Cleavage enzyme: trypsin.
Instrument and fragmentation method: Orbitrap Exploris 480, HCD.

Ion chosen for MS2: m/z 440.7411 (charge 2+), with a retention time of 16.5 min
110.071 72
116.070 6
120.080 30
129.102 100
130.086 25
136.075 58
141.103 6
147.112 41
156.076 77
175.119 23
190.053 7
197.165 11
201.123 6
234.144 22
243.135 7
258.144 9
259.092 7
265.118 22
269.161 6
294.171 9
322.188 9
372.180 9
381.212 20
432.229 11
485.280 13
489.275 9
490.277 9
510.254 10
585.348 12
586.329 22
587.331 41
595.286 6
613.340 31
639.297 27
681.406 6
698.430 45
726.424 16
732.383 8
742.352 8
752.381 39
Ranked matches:
1. KLEEFSK (99%)
Modifications: none
Elemental formula: C40H65N9O13
Theoretical neutral mass: 879.4702 Da
Matched intensity: 36%
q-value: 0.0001
Fragment annotation: y1 = 147.112, y2 = 234.144, y3 = 381.212, y4 = 510.254, y5 = 639.297, y6 = 752.381, y1-H2O = 129.102, y1-NH3 = 130.086, precursor-NH3²⁺ = 432.229, imm. F = 120.080